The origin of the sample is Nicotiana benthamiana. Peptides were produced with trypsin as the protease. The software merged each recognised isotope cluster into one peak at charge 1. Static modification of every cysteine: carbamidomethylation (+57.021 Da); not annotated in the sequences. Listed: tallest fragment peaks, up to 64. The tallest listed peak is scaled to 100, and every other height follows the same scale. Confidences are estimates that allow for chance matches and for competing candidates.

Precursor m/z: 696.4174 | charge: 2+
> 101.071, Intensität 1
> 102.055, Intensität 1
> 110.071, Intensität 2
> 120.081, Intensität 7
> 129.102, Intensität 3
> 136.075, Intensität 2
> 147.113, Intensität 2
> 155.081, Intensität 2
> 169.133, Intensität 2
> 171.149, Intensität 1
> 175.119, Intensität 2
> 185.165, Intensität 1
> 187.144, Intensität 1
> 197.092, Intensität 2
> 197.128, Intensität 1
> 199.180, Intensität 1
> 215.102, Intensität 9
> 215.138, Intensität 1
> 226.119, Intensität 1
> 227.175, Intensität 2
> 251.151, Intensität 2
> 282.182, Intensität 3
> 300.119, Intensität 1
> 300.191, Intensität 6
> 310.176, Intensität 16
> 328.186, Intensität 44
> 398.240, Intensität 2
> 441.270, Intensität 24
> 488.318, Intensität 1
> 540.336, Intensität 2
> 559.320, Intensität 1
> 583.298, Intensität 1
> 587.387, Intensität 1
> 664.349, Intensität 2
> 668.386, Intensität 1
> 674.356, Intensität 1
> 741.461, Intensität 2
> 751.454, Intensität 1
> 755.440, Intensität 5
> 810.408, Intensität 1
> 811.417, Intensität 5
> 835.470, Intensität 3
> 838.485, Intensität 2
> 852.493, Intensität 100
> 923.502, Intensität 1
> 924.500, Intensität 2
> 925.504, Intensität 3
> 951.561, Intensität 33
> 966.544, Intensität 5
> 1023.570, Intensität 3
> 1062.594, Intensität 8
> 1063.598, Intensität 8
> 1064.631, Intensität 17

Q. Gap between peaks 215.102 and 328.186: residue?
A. The step is 113.084; leucine or isoleucine (L/I) has residue mass 113.084 and matches it.

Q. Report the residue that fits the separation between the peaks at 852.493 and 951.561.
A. Observed 99.068, residue mass 99.068, matched to valine (V).

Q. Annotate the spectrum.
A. 175.119 -> y(1), 559.320 -> y(5), 755.440 -> y(7), 852.493 -> y(8), 951.561 -> y(9), 215.102 -> b(2), 328.186 -> b(3), 441.270 -> b(4), 540.336 -> b(5), 835.470 -> y(8)-NH3, 197.092 -> b(2)-H2O, 310.176 -> b(3)-H2O, 300.191 -> a(3), 169.133 -> int. VP-CO, 187.144 -> int. TL-CO, 197.128 -> int. VP, 199.180 -> int. LI-CO, 215.138 -> int. TL, 227.175 -> int. LI

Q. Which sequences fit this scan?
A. [+42.0106]-ATLIVPPVLSSPR
Match confidence: near certain
Next best: none in contention